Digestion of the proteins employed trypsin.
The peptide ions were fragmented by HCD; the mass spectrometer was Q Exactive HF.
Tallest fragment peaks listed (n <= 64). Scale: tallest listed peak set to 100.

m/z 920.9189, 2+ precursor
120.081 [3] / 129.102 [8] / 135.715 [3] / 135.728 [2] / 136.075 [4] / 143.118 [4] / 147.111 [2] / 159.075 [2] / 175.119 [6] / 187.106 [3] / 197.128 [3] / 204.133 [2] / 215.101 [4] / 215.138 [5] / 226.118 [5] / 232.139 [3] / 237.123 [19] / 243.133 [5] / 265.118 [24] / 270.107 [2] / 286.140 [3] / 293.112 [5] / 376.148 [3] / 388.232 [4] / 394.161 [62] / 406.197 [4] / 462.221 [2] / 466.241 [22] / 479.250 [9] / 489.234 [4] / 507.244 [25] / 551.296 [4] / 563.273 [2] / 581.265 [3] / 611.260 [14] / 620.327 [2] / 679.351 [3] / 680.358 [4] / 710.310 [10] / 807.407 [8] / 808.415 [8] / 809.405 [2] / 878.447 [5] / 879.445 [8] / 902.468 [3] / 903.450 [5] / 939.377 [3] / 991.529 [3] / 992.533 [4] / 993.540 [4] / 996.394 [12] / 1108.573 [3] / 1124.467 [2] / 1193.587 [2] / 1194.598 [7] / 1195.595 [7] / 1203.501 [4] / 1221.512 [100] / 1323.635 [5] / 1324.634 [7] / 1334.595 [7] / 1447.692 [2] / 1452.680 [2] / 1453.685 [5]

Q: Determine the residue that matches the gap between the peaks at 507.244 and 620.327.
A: The separation is 113.083, consistent with leucine or isoleucine (L/I) at residue mass 113.084.

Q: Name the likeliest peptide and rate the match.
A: TYEIIPQGGGDEDGYAR
Probability: 99%

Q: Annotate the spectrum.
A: 136.08 (imm Y) | 175.12 (y1) | 215.14 (int. EI-CO) | 226.12 (int. PQ) | 237.12 (a2) | 243.13 (int. EI) | 265.12 (b2) | 293.11 (int. YE) | 376.15 (b3-H2O) | 394.16 (b3) | 406.20 (int. YEI) | 466.24 (y4) | 479.25 (a4) | 489.23 (b4-H2O) | 507.24 (b4) | 581.27 (y5) | 611.26 (y12++) | 620.33 (b5) | 710.31 (y6) | 902.47 (b8) | 939.38 (y9) | 996.39 (y10) | 1124.47 (y11) | 1203.50 (y12-H2O) | 1221.51 (y12) | 1334.60 (y13) | 1447.69 (y14)

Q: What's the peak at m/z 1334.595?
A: At m/z 1334.595: y13, corresponding to the last 13 residues (IPQGGGDEDGYAR), charge 1+.